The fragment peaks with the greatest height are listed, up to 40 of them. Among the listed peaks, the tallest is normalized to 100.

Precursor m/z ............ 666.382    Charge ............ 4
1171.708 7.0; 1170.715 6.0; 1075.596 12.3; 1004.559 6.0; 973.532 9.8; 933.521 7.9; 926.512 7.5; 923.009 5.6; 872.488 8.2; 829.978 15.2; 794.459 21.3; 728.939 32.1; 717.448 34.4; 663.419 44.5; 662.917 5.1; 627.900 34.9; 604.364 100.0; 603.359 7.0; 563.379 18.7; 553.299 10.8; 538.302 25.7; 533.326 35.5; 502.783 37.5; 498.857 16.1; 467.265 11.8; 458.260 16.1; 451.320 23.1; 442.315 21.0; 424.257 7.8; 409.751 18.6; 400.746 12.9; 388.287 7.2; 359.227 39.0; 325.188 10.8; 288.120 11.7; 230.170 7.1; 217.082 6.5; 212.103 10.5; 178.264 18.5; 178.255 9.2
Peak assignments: 829.978 is y11++ | 973.532 is y14++ +SEA | 533.326 is b2+ +[TMTpro]-EV | 717.448 is b4+ +LA | 933.521 is b6+ +SE | 1004.559 is b7+ +A
Peptide call: [TMTpro]-EVLASEAILNIPEK[TMTpro]ADWR (toss-up)
Measured neutral mass: 2661.499 Da

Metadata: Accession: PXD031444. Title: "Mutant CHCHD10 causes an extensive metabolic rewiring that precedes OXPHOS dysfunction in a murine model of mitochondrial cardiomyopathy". This one is from Mus musculus. The sample: material: heart. Proteolysis was carried out with trypsin. Fragmentation was carried out by HCD, with Orbitrap Fusion Lumos as the instrument.